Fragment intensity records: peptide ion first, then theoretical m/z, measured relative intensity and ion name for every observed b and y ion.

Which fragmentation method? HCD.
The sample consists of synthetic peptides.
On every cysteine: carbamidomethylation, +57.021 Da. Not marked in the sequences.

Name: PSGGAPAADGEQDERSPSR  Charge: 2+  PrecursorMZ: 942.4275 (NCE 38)
(580.768, 1.00) y10(2+)
(370.172, 0.32) b5
(757.845, 0.28) y14(2+)
(446.236, 0.28) y4
(731.379, 0.25) y6
(175.119, 0.23) y1
(299.135, 0.21) b4
(1160.529, 0.18) y10
(359.204, 0.16) y3
(893.901, 0.13) y18(2+)
(185.092, 0.11) b2
(724.326, 0.10) b9
(602.337, 0.09) y5
(850.385, 0.09) y17(2+)
(242.114, 0.08) b3
(609.299, 0.07) b8
(467.225, 0.06) b6
(974.465, 0.05) y8
(538.262, 0.05) b7

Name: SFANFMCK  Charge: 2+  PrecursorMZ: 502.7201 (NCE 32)
(770.332, 1.00) y6
(307.143, 0.58) y2
(235.108, 0.50) b2
(699.295, 0.33) y5
(438.184, 0.31) y3
(585.252, 0.26) y4
(147.113, 0.18) y1
(306.145, 0.08) b3
(917.401, 0.03) y7
(459.204, 0.02) y7(2+)
(567.256, 0.01) b5
(350.151, 0.01) y5(2+)

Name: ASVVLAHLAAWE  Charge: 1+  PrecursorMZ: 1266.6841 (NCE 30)
(678.393, 1.00) b7
(791.477, 1.00) b8
(862.515, 0.93) b9
(933.552, 0.73) b10
(726.357, 0.33) y6
(541.334, 0.30) b6
(470.297, 0.18) b5
(357.213, 0.16) b4
(797.394, 0.12) y7
(1119.631, 0.11) b11
(258.145, 0.08) b3
(148.060, 0.03) y1

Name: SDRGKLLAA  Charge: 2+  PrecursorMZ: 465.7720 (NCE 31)
(657.368, 1.00) b6
(161.092, 0.74) y2
(385.730, 0.72) b7(2+)
(544.284, 0.65) b5
(770.452, 0.64) b7
(421.248, 0.49) b8(2+)
(329.188, 0.47) b6(2+)
(364.742, 0.12) y7(2+)
(359.167, 0.10) b3
(274.176, 0.08) y3
(841.489, 0.05) b8
(416.189, 0.04) b4
(203.066, 0.03) b2
(272.646, 0.03) b5(2+)
(422.256, 0.02) y8(2+)
(572.377, 0.02) y6

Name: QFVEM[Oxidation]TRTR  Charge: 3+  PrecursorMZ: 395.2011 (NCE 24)
(405.200, 1.00) y6(2+)
(454.735, 0.86) y7(2+)
(340.679, 0.16) y5(2+)
(528.269, 0.11) y8(2+)
(267.161, 0.04) y4(2+)
(505.242, 0.02) b8(2+)
(276.134, 0.01) b2
(276.167, 0.01) y2
(175.119, 0.01) y1
(216.638, 0.01) y3(2+)

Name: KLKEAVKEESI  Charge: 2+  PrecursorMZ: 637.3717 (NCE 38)
(605.314, 1.00) y5
(219.134, 0.96) y2
(669.429, 0.93) b6
(1032.557, 0.86) y9
(242.186, 0.76) b2
(132.102, 0.64) y1
(904.462, 0.44) y8
(775.420, 0.44) y7
(570.361, 0.40) b5
(704.383, 0.40) y6
(516.782, 0.31) y9(2+)